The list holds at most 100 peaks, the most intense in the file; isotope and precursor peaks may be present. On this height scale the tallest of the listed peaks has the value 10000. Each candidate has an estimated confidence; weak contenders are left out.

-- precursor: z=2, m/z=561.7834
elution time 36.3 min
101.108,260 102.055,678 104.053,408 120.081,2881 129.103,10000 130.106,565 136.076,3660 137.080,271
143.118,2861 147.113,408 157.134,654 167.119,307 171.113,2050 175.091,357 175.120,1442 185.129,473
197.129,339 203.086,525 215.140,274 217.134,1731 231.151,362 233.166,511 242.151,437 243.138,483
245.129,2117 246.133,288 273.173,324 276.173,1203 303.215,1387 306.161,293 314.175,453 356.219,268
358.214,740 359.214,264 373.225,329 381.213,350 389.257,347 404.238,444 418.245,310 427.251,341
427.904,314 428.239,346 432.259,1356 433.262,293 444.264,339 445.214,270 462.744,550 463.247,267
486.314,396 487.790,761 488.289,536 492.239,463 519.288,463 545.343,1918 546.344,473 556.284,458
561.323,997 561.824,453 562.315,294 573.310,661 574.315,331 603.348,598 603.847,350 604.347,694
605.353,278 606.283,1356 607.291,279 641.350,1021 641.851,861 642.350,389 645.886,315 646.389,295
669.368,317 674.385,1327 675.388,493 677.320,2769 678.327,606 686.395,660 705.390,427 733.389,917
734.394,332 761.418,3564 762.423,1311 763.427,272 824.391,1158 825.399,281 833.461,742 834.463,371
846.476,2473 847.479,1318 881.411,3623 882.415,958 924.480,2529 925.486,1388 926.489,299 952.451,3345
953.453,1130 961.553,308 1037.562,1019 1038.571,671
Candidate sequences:
- GLAGFANWMR (secure, 99%)
Mass error: +7.3 ppm
Bonds covered: 8 of 9
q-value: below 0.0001
Protein: Ferritin (DVU_1568, Q72BR6)
Location: 35-44
Neutral mass: 1121.552 Da
Stretches of unproven order: G1-L2
Fragment annotation: 881.411 is y7, 952.451 is y8, 120.081 is Imm-F, 143.118 is a2, 677.320 is y5, 171.113 is b2, 175.120 is y1, 606.283 is y4, 824.391 is y6, 953.453 is y8 13C, 882.415 is y7 13C, 678.327 is y5 13C, 492.239 is y3, 242.151 is b3, 104.053 is Imm-M, 306.161 is y2, 825.399 is y6 13C, 607.291 is y4 13C
Probable second peptide in the scan: KMALELFKPFIYSELEKR [z=4] - 303.215 is y2, 432.259 is y3, 444.264 is b4, 545.343 is y4, 573.310 is b5, 674.385 is y5, 686.395 is b6, 761.418 is y6, 833.461 is b7, 924.480 is y7, 961.553 is b8, 1037.562 is y8

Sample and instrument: Species in the dataset: Nitratidesulfovibrio vulgaris str. Hildenborough and Methanococcus maripaludis S2. Protease for the digest: trypsin. Acquisition details: instrument Orbitrap Exploris 480, fragmentation HCD.